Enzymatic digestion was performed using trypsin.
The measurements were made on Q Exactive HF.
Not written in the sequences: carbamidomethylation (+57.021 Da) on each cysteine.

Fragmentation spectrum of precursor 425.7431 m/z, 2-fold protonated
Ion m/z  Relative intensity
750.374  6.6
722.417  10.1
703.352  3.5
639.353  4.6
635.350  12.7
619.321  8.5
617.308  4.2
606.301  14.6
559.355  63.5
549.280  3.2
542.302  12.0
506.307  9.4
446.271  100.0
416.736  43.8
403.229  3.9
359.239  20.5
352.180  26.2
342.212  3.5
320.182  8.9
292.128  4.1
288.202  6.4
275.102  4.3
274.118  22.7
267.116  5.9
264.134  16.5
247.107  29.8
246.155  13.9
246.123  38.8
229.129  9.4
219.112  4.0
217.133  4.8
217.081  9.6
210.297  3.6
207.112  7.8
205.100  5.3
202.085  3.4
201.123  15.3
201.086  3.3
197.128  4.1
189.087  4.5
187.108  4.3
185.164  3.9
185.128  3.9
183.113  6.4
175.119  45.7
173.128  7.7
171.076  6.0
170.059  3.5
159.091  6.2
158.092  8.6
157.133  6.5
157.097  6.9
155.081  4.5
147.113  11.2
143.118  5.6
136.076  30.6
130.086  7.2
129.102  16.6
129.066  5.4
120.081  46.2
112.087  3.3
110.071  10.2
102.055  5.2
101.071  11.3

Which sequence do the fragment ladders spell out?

The precursor appears at m/z 425.7431 with charge 2+; its neutral mass is 849.472 Da.

y series, read from the C-terminus, beginning at water plus a proton (19.018):
y1 175.119: +156.101 = R
y2 246.155: +71.036 = A
y3 359.239: +113.084 = L/I
y4 446.271: +87.032 = S
y5 559.355: +113.084 = L/I
y6 722.417: +163.062 = Y
Delta (MH+ - last y): 128.06 = Q

So the match is QYISLAR, and its mass works out to 849.471 Da. Caveat: nothing in these steps tells L from I.

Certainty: confident, 99%
Peak labels: y4 (446.271), y5 (559.355), y1 (175.119), prec-H2O++ (416.736), immonium Y (136.076), b2-H2O (274.118), y3 (359.239), a2 (264.134), int. IS (201.123), y2 (246.155), a1 (101.071), y6 (722.417), y2-NH3 (229.129), y1-NH3 (158.092), int. IS-CO (173.128), int. LA-CO (157.133), int. IS-H2O (183.113), b2-NH3 (275.102), b2 (292.128), int. LA (185.128), y3-NH3 (342.212), immonium R-NH3 (112.087)